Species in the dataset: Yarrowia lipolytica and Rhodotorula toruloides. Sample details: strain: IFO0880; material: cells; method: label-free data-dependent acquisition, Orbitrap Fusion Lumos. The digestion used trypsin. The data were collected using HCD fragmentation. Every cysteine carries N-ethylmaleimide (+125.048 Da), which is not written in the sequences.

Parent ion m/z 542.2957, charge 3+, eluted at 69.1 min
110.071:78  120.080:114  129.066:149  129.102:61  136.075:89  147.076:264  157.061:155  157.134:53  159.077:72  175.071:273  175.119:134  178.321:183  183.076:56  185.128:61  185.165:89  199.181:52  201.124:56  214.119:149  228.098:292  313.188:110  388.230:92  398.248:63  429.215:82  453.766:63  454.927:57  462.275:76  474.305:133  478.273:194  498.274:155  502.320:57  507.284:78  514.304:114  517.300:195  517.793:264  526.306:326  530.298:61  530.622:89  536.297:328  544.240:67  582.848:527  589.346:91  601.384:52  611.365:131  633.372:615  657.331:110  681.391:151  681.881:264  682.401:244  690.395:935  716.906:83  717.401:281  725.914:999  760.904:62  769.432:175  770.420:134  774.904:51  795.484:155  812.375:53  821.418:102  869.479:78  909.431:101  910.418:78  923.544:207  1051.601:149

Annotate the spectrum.
y1 +R	175.12
y4 +SLV	474.31
y5 +H	611.37
y6 +A	682.40
y7 +L	795.48
y7++	398.25
y8 +Q	923.54
y8++	462.28
y9 +Q	1051.60
y9++	526.31
y10++ +L	582.85
y11++ +T	633.37
y12++ +N	690.40
y13++ +A	725.91
y14++ +S	769.43
b2 +SS	175.07
y8-NH3++	453.77
y9-H2O++	517.30
y9-NH3++	517.79
y12-H2O++	681.39
y12-NH3++	681.88
y13-H2O++	716.91
y13-NH3++	717.40
y14-NH3++	760.90
b2-H2O	157.06
b3-H2O	228.10
a2	147.08
p-H2O+++	536.30
int LA-CO	157.13
int SA	159.08
int LA	185.13
int SL	201.12
int QLA	313.19
immonium H	110.07

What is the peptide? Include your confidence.
* SSANTLQQLAHSLVR, secure, 99%